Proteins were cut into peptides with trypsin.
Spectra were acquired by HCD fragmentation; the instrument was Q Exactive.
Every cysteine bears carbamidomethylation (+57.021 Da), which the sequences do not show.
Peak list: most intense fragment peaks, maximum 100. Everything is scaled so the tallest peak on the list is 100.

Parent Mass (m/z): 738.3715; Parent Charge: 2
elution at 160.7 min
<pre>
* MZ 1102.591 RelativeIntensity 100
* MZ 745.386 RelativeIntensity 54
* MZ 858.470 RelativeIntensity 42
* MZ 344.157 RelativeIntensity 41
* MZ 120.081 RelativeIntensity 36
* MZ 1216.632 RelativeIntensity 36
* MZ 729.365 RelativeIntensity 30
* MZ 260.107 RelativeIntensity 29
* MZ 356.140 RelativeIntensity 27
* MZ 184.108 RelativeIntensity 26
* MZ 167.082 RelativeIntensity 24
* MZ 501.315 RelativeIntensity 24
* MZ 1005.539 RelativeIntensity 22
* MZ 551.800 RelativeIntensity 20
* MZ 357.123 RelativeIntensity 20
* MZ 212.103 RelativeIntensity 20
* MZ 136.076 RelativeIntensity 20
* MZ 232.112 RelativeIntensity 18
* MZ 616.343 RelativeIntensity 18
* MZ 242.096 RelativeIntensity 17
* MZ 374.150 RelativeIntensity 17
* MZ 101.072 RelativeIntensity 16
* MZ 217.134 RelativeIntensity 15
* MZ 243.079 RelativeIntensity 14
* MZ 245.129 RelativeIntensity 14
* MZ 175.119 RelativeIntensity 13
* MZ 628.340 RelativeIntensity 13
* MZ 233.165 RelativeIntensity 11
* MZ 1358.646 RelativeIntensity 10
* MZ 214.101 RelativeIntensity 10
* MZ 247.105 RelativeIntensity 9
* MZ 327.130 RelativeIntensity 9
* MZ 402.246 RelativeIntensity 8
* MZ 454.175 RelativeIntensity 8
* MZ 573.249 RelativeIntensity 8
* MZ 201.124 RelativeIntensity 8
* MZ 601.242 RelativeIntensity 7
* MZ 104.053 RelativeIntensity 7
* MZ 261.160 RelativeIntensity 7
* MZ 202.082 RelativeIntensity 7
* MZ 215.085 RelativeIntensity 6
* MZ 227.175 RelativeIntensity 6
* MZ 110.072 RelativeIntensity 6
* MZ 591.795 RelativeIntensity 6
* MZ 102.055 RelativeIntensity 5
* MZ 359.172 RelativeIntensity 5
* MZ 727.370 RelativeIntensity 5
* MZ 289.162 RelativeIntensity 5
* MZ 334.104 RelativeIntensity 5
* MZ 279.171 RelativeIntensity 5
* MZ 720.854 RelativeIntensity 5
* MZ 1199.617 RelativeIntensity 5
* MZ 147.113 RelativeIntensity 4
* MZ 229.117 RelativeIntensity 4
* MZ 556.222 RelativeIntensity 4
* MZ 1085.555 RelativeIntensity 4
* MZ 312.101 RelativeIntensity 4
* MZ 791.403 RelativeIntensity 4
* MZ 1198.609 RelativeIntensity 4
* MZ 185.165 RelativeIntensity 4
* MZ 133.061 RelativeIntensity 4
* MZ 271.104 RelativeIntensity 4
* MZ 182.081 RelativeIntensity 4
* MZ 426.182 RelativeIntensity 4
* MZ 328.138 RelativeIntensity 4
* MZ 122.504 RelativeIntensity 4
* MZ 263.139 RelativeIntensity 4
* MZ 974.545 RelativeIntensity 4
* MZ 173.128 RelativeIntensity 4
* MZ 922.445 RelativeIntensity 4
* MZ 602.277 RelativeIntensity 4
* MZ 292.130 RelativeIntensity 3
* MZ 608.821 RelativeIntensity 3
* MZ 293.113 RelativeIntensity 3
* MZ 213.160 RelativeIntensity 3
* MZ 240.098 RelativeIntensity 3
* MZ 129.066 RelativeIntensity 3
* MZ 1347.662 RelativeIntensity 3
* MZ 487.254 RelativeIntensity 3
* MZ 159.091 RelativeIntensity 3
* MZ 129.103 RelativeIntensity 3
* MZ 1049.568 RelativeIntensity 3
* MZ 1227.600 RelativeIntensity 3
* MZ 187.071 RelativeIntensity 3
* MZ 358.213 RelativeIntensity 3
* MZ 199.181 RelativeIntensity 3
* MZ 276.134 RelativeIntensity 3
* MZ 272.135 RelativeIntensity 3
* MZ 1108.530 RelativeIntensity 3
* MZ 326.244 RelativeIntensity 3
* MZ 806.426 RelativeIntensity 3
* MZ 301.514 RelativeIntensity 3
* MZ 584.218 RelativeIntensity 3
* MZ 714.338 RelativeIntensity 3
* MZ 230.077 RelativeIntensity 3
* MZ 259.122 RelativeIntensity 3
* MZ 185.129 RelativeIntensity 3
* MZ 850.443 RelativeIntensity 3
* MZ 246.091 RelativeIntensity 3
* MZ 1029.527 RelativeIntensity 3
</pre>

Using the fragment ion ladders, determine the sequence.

Precursor neutral mass is 1474.728 Da (m/z 738.3715, charge state 2+).

y ions, from the C-terminus, starting at water plus a proton (19.018):
y1 175.119: +156.101 = R
y2 289.162: +114.043 = N
y3 402.246: +113.084 = L/I
y4 501.315: +99.069 = V
y5 616.343: +115.028 = D
y6 745.386: +129.043 = E
y7 858.470: +113.084 = L/I
y8 1005.539: +147.069 = F
y9 1102.591: +97.052 = P
y10 1216.632: +114.041 = N
Subtract the last y ion from the whole peptide (MH+): 259.10 = possibly C(+57.02) + V, or M + Q (order not shown)

b series, read from the N-terminus, starting from a proton (1.007):
b2 260.107: +259.100 = possibly C(+57.02) + V, or M + Q (order not shown)
b3 374.150: +114.043 = N

Partial sequence: [259.100 Da]NPFLEDVLNR. L = Leu or Ile.

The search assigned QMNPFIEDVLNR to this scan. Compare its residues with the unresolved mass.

The gap of 259.100 is QM, calculated 259.099.
Whole peptide: calculated 1474.724 Da, measured 1474.728.

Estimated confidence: 0.99
Explained peaks: a1 = 101.07; immonium E = 102.06; immonium M = 104.05; immonium F = 120.08; y1 = 175.12; int NP-CO = 184.11; int VL-CO = 185.17; int NP = 212.10; int VL = 213.16; int PF-CO = 217.13; a2 = 232.11; int FI-CO = 233.17; b2-H2O = 242.10; b2-NH3 = 243.08; int PF = 245.13; int MN = 246.09; b2 = 260.11; int FI = 261.16; y2-NH3 = 272.14; y2 = 289.16; b3-H2O = 356.14; b3-NH3 = 357.12; int PFI = 358.21; int NPF = 359.17; b3 = 374.15; y3 = 402.25; b4-NH3 = 454.18; int PFIE = 487.25; y4 = 501.32; y9^2+ = 551.80; b5-NH3 = 601.24; y10^2+ = 608.82; y5 = 616.34; y6-H2O = 727.37; precursor-H2O^2+ = 729.37; y6 = 745.39; y7 = 858.47; y8 = 1005.54; y9-NH3 = 1085.56; y9 = 1102.59; y10-NH3 = 1199.62; y10 = 1216.63